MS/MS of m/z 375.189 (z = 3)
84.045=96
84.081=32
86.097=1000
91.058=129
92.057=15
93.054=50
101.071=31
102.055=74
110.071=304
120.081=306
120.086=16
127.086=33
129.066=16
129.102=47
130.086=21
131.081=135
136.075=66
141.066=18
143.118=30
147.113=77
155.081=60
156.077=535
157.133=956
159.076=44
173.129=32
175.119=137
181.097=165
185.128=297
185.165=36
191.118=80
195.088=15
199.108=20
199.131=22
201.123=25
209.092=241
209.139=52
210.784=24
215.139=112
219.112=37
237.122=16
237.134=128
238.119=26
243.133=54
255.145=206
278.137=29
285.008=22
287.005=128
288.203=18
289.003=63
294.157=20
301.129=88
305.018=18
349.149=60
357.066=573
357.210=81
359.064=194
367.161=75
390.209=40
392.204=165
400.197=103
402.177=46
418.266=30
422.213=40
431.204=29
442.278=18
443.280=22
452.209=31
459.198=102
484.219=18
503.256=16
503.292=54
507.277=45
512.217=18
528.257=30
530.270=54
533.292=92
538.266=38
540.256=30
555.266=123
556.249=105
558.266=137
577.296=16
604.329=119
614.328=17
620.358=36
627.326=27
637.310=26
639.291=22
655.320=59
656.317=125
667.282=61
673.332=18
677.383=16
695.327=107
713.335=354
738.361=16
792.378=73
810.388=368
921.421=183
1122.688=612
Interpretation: ALEPGTYHVH (near certain)
Molecular formula: C51H74N14O15; Calculated monoisotopic mass: 1122.5458 Da; Cleavages seen: 8 of 9; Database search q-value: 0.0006; Protein match: Ammonia monooxygenase subunit B (amoB, A0A060HVN7); Residues: 119-128; Precursor neutral mass: 1122.545 Da
Assigned peaks: {"86.10": "imm(L/I)", "157.13": "a2+", "156.08": "y1+", "810.39": "y7+", "713.34": "y6+", "110.07": "imm(H)", "185.13": "b2+", "255.15": "y2+", "921.42": "y8-H2O+", "392.20": "y3+", "131.08": "internal GT-CO", "237.13": "y2-H2O+", "656.32": "y5+", "555.27": "y4+", "215.14": "internal LE-CO", "695.33": "y6-H2O+", "556.25": "internal PGTYH", "400.20": "internal YHV", "459.20": "internal GTYH", "84.05": "imm(E-H2O)", "301.13": "internal YH", "102.06": "imm(E)", "792.38": "y7-H2O+", "136.08": "imm(Y)", "155.08": "internal PG", "655.32": "internal PGTYHV", "243.13": "internal LE", "402.18": "internal TYH", "159.08": "internal GT", "127.09": "internal PG-CO", "278.14": "y4++", "141.07": "internal GT-H2O"}

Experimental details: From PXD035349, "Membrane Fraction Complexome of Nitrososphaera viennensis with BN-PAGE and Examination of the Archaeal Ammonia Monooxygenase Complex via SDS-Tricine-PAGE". Source organism: Nitrososphaera viennensis EN76. Peptides were produced with trypsin as the protease. Recorded on Q Exactive HF. Fragments with a clear isotope pattern were recalculated as singly charged ions.